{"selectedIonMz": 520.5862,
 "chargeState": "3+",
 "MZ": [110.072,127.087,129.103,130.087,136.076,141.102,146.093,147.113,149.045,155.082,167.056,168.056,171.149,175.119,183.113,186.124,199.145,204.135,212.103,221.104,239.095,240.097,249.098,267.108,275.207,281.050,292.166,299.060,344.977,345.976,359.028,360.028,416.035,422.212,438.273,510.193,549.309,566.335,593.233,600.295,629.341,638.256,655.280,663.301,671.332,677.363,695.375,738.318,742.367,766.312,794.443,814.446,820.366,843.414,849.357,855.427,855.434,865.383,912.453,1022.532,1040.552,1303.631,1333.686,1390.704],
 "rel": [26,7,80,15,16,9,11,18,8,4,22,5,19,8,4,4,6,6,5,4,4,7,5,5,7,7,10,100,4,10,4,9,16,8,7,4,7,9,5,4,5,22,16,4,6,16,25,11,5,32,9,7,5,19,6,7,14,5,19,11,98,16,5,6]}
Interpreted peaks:
147.11	y1 +K
275.21	y2 +K
438.27	y3 +Y
566.34	y4 +Q
695.38	y5 +E
794.44	y6 +V
1303.63	y10
638.26	b5
766.31	b6 +Q
865.38	b7 +V
129.10	y1-18
130.09	y1-17
549.31	y4-17
677.36	y5-18
240.10	b2-17
738.32	a6
510.19	int(QHED)
110.07	imm H
136.08	imm Y
Proposed sequence: [Carbamidomethyl]-AQHEDQVEQYKK
Chance of being right: 0.65
Alternatives: something else (prob. 0.35)

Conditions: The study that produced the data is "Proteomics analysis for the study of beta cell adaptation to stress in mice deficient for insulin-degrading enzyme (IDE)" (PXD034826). Species: Mus musculus. The sample: strain: NOD; material: pancreatic islets. The sample was digested using trypsin. Data acquired on timsTOF. Processing: isotope clusters collapsed and converted to charge 1; other peaks left as measured.